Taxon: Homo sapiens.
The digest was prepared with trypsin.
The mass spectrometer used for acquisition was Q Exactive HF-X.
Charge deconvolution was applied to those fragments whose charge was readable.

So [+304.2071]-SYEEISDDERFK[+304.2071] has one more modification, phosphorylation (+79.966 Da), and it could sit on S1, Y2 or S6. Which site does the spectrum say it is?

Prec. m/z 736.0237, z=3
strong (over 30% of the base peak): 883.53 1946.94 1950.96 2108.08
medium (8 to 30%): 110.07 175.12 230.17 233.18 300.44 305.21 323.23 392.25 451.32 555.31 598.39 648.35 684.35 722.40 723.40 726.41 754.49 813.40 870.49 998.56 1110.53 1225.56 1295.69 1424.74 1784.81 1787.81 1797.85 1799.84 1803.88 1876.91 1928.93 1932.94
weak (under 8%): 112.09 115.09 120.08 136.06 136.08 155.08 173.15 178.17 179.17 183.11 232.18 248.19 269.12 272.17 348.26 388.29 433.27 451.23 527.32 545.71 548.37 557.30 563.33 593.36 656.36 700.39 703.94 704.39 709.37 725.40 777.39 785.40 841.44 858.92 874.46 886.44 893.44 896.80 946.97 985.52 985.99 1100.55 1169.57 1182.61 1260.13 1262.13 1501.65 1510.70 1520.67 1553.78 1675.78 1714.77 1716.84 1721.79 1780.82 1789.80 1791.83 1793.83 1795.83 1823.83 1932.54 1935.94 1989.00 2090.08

Putting the modification on S6 matches b2 at 555.31, b3 at 684.35 and b4 at 813.40; putting it on Y2 does not. Placement on S6 fits b1 at 392.25, b3 at 684.35 and b4 at 813.40; placement on S1 does not. [+304.2071]-SYEEIS[+79.9663]DDERFK[+304.2071], modified at S6.

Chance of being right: 0.99
Assignments:
883.53,y4
451.32,y1
998.56,y5
813.40,b4
305.21,intact tag
1225.56,b8-H3PO4
684.35,b3
754.49,y3
598.39,y2
1424.74,y9-H3PO4
392.25,b1
1295.69,y8-H3PO4
648.35,y8-H3PO4^2
1110.53,b7-H3PO4
555.31,b2
1510.70,b10-H3PO4
136.08,imm. Y
120.08,imm. F
527.32,a2
1182.61,y7-H3PO4
1716.84,y11-H3PO4
777.39,y10-H3PO4^2
433.27,y4-H2O^2
785.40,a4
858.92,y11-H3PO4^2
1553.78,y10-H3PO4
557.30,y6^2
656.36,a3
112.09,imm. R-NH3